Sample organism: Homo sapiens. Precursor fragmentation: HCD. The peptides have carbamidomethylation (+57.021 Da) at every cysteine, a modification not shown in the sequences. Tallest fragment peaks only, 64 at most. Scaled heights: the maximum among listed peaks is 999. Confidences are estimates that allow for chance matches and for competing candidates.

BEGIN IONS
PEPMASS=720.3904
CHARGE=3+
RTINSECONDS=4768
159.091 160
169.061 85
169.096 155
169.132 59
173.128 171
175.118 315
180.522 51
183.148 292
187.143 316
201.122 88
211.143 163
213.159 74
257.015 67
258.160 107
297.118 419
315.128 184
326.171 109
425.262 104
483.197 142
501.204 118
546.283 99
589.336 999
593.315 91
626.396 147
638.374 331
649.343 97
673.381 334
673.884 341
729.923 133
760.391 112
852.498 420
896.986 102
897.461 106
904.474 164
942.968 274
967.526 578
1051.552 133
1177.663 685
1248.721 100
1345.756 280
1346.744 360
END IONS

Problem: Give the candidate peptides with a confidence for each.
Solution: EGQWVTLPAPLDTINVHLR [near certain]

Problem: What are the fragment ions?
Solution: W immonium at 159.091 | b2-H2O+ at 169.061 | PA internal at 169.096 | VT-CO internal at 173.128 | y1+ at 175.118 | LP-CO internal at 183.148 | VT internal at 201.122 | LP internal at 211.143 | b3-H2O+ at 297.118 | b3+ at 315.128 | PLD internal at 326.171 | y3+ at 425.262 | b4-H2O+ at 483.197 | b4+ at 501.204 | y10++ at 589.336 | y5+ at 638.374 | y12++ at 673.381 | y12++ isotope at 673.884 | y13++ at 729.923 | y7+ at 852.498 | y8+ at 967.526 | y10+ at 1177.663 | y11+ at 1248.721 | y12+ at 1345.756

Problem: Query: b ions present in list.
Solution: b3 and b4.

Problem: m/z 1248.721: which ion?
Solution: The ion observed at m/z 1248.721 is y11+. It represents the last 11 residues (APLDTINVHLR), charge 1+.

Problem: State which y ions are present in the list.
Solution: y1, y3, y5, y7, y8, y10, y11, y12 and y13.

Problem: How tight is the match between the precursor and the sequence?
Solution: Expected m/z 720.3918; deviation -1.9 ppm.